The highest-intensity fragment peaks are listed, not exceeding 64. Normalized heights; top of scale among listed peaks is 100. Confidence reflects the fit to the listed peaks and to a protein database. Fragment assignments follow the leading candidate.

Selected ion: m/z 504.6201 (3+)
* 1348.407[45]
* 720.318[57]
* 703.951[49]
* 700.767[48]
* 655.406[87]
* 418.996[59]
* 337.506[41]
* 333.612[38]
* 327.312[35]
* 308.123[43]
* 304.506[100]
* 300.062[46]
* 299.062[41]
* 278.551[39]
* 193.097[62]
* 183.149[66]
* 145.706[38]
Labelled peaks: 655.406 -> b_6
Ranking: {"KLQVVSDTLSFFK": 0.60, "none of these": 0.40}
Neutral mass: 1510.838 Da

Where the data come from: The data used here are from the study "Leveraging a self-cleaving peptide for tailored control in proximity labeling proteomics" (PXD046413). The sample comes from Homo sapiens. The study tests a T2A self-cleaving peptide (Split) and a non-cleaving mutant (Link) so that the protein of interest serves in both the experimental and control TurboID proximity labeling setups with matched expression. It applies this design to identify interactors of the glucocorticoid receptor and the SARS-CoV-2 nucleocapsid and NSP7 proteins in doxycycline-inducible human cells. Sample conditions: material: cells; extract: streptavidin pull-down of biotinylated proteins. Enzymatic digestion was performed using trypsin. The measurements were made on Q Exactive HF. The peak lists were processed by MaxQuant, which moves fragments of known charge to their 1+ m/z.